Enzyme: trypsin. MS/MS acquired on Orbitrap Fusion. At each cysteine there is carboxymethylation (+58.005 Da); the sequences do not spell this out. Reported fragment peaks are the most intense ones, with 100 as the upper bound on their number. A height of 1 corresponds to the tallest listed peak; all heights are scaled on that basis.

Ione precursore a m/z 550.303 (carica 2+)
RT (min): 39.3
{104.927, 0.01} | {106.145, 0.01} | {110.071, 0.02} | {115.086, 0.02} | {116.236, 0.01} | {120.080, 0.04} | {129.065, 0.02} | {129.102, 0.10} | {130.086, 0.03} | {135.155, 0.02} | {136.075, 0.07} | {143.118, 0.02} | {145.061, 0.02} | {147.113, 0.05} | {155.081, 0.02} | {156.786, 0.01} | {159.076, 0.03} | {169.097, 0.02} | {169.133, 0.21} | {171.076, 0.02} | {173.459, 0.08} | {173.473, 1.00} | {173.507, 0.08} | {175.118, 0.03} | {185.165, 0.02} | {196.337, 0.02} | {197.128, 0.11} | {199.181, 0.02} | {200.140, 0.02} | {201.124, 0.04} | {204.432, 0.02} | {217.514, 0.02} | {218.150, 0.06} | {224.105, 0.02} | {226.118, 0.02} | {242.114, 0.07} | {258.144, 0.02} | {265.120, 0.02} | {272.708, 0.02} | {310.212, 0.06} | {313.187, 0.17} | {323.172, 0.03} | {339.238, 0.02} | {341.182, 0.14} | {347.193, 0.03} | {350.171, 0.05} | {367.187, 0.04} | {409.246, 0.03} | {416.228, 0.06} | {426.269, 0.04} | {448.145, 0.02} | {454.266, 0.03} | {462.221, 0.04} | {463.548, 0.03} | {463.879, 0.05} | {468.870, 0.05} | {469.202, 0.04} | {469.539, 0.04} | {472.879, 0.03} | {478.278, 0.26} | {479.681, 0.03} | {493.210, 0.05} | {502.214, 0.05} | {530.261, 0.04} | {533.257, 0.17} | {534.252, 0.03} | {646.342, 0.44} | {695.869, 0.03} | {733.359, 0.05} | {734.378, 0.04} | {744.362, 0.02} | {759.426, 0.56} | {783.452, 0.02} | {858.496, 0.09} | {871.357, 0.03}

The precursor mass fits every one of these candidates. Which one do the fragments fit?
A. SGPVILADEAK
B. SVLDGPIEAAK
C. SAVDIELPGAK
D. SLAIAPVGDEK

Answer: A, SGPVILADEAK.

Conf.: 99%
Marked peaks:
759.426	y7+
646.342	y6+
478.278	y9++
533.257	y5+
313.187	a4+
341.182	b4+
129.102	y1-H2O+
858.496	y8+
242.114	b3+
218.150	y2+
310.212	int(PVI)
147.113	y1+
426.269	a5+
462.221	y4+
201.124	y2-NH3+
347.193	y3+
454.266	b5+
130.086	y1-NH3+
323.172	b4-H2O+
200.140	y2-H2O+
145.061	b2+
224.105	b3-H2O+